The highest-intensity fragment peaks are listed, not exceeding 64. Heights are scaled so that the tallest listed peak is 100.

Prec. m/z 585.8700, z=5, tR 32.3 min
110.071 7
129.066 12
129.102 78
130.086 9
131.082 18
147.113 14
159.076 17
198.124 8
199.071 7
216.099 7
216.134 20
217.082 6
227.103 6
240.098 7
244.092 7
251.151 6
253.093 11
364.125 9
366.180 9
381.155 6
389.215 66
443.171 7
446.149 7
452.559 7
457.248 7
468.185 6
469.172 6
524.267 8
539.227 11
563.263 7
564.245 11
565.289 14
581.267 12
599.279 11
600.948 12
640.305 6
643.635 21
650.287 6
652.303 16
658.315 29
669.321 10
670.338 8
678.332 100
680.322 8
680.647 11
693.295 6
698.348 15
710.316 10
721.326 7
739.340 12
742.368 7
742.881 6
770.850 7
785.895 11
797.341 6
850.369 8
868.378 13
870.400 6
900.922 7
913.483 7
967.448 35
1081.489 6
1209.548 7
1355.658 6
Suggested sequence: ASQDHLSEQGADDSKPETDRVPGDGGQK as its M+1 isotope
P(correct): 90%
Alternative assignments: none close
Matched intensity: 78%
Protein: Break repair meiotic recombinase recruitment factor 1 (BRME1, Q0VDD7)
Protein positions: 207-234
Precursor neutral mass: 2924.314 Da (M+1 peak)
Residues the ladder does not order: A1-S2, Q3-H5, G10-A11, P16-E17, T18-D19, R20-V21, P22-D24, G25-Q27
Peak identities: 110.071 imm. H, 129.066 int. GA, 129.102 y1-H2O, 130.086 y1-NH3, 131.082 a2, 147.113 y1, 159.076 b2, 198.124 int. SK-H2O, 199.071 int. SE-H2O, 216.099 int. SQ, 216.134 int. SK, 217.082 int. SE, 227.103 int. PE, 244.092 int. QD, 251.151 int. HL, 253.093 int. DH, 366.180 int. DHL, 381.155 int. QDH, 389.215 y4, 452.559 y13(3+), 457.248 y9(2+), 468.185 int. SQDH, 524.267 y15(3+), 539.227 b5, 565.289 y11(2+), 599.279 int. PETDR, 600.948 y17(3+), 640.305 y7-H2O, 643.635 y19(3+), 652.303 b6, 658.315 y7, 669.321 y13-H2O(2+), 678.332 y13(2+), 698.348 int. PETDRV, 721.326 b7-H2O, 739.340 b7, 742.368 y14(2+), 785.895 y15(2+), 850.369 b8-H2O, 868.378 b8, 900.922 y17(2+), 913.483 y9, 1355.658 y13

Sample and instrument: Species of origin: Homo sapiens. The enzyme used for digestion was trypsin. Fragmentation = HCD.